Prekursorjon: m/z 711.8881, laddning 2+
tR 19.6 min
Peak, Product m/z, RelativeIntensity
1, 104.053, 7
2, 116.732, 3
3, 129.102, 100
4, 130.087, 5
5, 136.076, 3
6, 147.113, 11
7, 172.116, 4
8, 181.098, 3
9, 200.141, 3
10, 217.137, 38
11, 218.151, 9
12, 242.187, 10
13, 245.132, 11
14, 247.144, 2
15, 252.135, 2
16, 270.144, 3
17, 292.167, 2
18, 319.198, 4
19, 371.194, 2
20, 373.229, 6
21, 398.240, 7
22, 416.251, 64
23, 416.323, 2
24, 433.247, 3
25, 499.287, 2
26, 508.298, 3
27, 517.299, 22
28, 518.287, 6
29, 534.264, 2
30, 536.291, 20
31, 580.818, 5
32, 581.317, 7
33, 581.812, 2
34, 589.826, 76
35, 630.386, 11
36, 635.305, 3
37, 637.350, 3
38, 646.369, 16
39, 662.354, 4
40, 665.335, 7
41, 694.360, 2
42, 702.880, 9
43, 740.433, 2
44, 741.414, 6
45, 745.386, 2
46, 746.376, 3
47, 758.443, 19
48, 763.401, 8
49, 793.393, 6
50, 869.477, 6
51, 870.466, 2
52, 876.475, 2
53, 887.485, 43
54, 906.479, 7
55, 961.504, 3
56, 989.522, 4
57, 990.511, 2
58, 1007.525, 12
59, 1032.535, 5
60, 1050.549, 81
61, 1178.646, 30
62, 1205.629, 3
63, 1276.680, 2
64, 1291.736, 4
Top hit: MLKYEQLTPTAK (0.99)
PTMs: none
Molecular formula: C64H107N15O19S
Intensity explained: 92%
Cleavages seen: 11 of 11
Neutral mass: 1421.762 Da
Explained peaks: 104.05 is M immonium; 129.10 is y1-H2O; 130.09 is y1-NH3; 136.08 is Y immonium; 147.11 is y1; 200.14 is y2-H2O; 217.14 is a2; 218.15 is y2; 242.19 is internal-LK; 245.13 is b2; 252.14 is internal-PTA-H2O; 270.14 is internal-PTA; 292.17 is internal-KY; 319.20 is y3; 371.19 is internal-EQL; 373.23 is b3; 398.24 is y4-H2O; 416.25 is y4; 499.29 is y5-H2O; 508.30 is a4; 517.30 is y5; 536.29 is b4; 580.82 is y10-H2O²⁺; 581.32 is y10-NH3²⁺; 589.83 is y10²⁺; 630.39 is y6; 646.37 is y11²⁺; 665.34 is b5; 702.88 is precursor-H2O²⁺; 740.43 is y7-H2O; 741.41 is y7-NH3; 758.44 is y7; 793.39 is b6; 869.48 is y8-H2O; 870.47 is y8-NH3; 887.49 is y8; 906.48 is b7; 989.52 is b8-H2O; 1007.53 is b8; 1032.54 is y9-H2O; 1050.55 is y9; 1178.65 is y10; 1205.63 is b10; 1291.74 is y11

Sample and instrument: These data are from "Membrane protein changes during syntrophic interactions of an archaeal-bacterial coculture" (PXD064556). The study covers Nitratidesulfovibrio vulgaris str. Hildenborough and Methanococcus maripaludis S2. The sample: treatment: monoculture; material: whole cells; medium: CCMA medium, anaerobic, 37 °C; time: stationary phase. The enzyme used for digestion was trypsin. Tandem mass spectra were obtained on Orbitrap Exploris 480 by means of HCD fragmentation.